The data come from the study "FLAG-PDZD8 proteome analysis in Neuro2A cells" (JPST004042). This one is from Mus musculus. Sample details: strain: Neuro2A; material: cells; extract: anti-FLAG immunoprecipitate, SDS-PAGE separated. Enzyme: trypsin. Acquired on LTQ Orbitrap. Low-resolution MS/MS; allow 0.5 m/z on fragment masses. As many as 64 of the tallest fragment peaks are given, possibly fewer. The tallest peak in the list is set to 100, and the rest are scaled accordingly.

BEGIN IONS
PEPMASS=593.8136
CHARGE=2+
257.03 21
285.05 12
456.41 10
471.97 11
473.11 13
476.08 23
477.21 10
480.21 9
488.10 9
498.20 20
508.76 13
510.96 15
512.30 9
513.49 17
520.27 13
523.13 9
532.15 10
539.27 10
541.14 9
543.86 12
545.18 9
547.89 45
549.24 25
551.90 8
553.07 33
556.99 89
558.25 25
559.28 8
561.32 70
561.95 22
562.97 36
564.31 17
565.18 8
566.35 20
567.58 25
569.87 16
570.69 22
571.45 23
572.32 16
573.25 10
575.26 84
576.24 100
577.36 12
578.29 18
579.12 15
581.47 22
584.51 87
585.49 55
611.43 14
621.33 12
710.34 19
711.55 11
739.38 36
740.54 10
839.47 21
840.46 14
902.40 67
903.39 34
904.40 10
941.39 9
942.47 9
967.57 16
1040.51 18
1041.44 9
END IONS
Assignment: [Carbamidomethyl]-NLYHENIVK
Chance of being right: 0.70
Next best: none
Measured neutral mass: 1185.613 Da
Peak labels:
| m/z | ion |
|---|---|
| 257.03 | a2 |
| 285.05 | b2 |
| 473.11 | y4 |
| 584.51 | precursor-H2O++ |
| 739.38 | y6 |
| 740.54 | y6 isotope |
| 902.40 | y7 |
| 903.39 | y7 isotope |
| 941.39 | b7 |
| 1040.51 | b8 |
| 1041.44 | b8 isotope |